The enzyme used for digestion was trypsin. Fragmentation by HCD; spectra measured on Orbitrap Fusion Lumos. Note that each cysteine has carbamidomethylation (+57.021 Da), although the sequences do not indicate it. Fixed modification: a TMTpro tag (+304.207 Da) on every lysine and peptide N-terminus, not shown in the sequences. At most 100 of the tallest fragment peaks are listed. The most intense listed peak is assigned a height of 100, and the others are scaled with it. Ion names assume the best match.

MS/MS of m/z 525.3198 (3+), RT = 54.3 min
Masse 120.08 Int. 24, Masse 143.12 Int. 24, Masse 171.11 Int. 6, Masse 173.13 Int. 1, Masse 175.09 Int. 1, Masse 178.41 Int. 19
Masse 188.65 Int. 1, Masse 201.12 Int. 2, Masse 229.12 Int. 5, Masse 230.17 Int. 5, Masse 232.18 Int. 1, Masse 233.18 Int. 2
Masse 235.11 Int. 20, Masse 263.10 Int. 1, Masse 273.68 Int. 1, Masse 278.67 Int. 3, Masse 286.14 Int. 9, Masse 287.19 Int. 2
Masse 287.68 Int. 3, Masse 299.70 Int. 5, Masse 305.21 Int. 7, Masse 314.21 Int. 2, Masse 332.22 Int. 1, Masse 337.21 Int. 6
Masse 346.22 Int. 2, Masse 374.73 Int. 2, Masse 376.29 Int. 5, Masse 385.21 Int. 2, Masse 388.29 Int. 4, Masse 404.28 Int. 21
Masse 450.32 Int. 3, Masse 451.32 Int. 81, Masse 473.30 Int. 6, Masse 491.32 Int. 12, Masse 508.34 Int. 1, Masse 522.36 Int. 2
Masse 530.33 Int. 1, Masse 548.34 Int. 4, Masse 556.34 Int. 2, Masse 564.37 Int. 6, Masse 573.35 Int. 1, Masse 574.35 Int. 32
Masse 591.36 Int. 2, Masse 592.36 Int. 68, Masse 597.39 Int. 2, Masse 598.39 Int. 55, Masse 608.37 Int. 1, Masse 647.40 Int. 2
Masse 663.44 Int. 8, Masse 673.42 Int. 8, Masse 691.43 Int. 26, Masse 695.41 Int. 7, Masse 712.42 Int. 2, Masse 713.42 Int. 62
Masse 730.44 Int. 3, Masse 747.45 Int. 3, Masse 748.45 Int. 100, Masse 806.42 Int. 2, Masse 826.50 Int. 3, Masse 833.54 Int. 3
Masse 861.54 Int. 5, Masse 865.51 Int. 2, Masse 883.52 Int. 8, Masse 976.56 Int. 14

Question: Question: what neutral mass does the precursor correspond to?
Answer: Evaluating 3 × (m/z − 1.00728) gives 1572.938 Da.

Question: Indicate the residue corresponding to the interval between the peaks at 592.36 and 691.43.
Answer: Spacing 99.07 -> valine (V), residue mass 99.07.

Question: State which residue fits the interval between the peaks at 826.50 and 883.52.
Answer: The observed gap, 57.02, agrees with the residue mass of glycine (G), 57.02.

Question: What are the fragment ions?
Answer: 451.32 = y1 +K, 598.39 = y2 +F, 299.70 = y2++, 713.42 = y3 +D, 826.50 = y4 +I, 883.52 = y5 +G, 404.28 = b1 +V, 491.32 = b2 +S, 592.36 = b3 +T, 691.43 = b4 +V, 748.45 = b5 +G, 861.54 = b6 +I, 976.56 = b7 +D, 695.41 = y3-H2O, 865.51 = y5-H2O, 473.30 = b2-H2O, 574.35 = b3-H2O, 673.42 = b4-H2O, 730.44 = b5-H2O, 376.29 = a1, 564.37 = a3, 663.44 = a4, 833.54 = a6, 143.12 = int GI-CO, 171.11 = int GI, 173.13 = int TV-CO, 201.12 = int TV, 229.12 = int ID, 235.11 = int DF-CO, 263.10 = int DF, 286.14 = int GID, 385.21 = int VGID, 120.08 = imm(F), 305.21 = tag ion

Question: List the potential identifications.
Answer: VSTVGIDFK, firm

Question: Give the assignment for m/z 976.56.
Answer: For m/z 976.56, the assignment is b7: the first 7 residues (VSTVGID), charge 1+.

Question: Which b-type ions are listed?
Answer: b1, b2, b3, b4, b5, b6 and b7.

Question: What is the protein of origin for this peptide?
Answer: Ras-related protein Rab-3B (RAB3B, P20337), residues 52 to 60 (other genes whose proteins hold it: 3).